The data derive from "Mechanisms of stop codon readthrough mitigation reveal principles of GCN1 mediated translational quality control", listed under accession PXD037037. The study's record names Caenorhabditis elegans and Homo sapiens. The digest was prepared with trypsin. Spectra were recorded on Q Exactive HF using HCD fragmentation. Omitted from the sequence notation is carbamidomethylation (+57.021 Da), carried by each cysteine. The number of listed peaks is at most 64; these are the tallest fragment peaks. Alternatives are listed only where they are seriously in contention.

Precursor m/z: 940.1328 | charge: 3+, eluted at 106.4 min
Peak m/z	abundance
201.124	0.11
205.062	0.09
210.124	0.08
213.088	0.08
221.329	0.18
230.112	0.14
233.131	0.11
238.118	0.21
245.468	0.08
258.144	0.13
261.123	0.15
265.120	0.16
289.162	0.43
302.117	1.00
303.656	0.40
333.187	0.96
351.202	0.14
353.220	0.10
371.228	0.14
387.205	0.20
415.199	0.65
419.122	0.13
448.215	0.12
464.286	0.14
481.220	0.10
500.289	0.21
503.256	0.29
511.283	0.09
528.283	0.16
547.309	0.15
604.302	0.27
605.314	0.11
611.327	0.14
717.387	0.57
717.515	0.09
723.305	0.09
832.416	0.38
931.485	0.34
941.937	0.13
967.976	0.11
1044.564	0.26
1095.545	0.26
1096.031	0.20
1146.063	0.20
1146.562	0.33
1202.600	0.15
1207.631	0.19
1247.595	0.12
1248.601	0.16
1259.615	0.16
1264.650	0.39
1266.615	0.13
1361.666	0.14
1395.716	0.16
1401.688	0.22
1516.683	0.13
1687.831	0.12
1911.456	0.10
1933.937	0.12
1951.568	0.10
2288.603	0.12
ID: PGM[Oxidation]LLTGTVSSLEDHGYLVDIGVDGTR, probability 0.75; P[Oxidation]GMLLTGTVSSLEDHGYLVDIGVDGTR, probability 0.20
Taxon: Homo sapiens
Precursor neutral mass: 2817.377 Da
Annotation (top candidate):
ion	m/z
int(TV)	201.124
int(GM[Oxidation])	205.062
b3-CH4SO	238.118
int(GTV)	258.144
b3	302.117
y3	333.187
b4-CH4SO	351.202
a4	387.205
b4	415.199
y4	448.215
b5-CH4SO	464.286
a5	500.289
b5	528.283
y6	604.302
b6-H2O	611.327
y7	717.387
y8	832.416
y9	931.485
y10	1044.564
y21^2	1095.545
y22^2	1146.063
y22^2 M+1	1146.562
y23^2	1202.600
y11	1207.631
y12	1264.650